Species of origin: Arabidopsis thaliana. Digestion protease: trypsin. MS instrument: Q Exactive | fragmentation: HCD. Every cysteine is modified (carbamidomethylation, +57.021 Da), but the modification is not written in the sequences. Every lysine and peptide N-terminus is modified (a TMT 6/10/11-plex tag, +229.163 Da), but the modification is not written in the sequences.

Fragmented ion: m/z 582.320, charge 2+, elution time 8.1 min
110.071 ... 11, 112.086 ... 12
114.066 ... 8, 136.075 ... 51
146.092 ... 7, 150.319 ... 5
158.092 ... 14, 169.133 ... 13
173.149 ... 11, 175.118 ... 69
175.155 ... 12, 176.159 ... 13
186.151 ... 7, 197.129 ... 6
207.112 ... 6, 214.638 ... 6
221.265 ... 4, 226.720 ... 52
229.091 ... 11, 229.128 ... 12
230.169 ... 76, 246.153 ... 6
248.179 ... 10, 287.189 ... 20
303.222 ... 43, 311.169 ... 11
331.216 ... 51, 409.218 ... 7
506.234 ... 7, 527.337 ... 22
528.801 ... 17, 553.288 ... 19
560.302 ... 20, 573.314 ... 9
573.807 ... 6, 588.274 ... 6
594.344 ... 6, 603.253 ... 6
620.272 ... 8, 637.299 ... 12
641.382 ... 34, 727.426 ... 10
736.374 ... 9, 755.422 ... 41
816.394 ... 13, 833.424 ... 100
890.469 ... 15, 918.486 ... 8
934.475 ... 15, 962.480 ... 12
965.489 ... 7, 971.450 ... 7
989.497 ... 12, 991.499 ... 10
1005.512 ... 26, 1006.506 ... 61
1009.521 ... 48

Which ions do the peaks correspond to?
175.118 -> y1 +R, 246.153 -> y2 +A, 409.218 -> y3 +Y, 637.299 -> y5 +NN, 736.374 -> y6 +V, 833.424 -> y7 +P, 331.216 -> b1 +T, 527.337 -> b3 +PV, 641.382 -> b4 +N, 755.422 -> b5 +N, 918.486 -> b6 +Y, 158.092 -> y1-NH3, 229.128 -> y2-NH3, 506.234 -> y4-NH3, 620.272 -> y5-NH3, 816.394 -> y7-NH3, 303.222 -> a1, 727.426 -> a5, 573.314 -> precursor-H2O^2+, 573.807 -> precursor-NH3^2+, 169.133 -> internal PV-CO, 197.129 -> internal PV, 229.091 -> internal NN, 311.169 -> internal PVN, 588.274 -> internal PVNNY, 112.086 -> immonium R-NH3, 136.075 -> immonium Y, 230.169 -> whole tag

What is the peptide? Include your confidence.
TPVNNYAR
Probability: 0.99

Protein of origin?
Protein SPIRAL1 (SPR1, Q9SJW3), residues 76 to 83.

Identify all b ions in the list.
b1, b3, b4, b5 and b6.

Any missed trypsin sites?
It has none.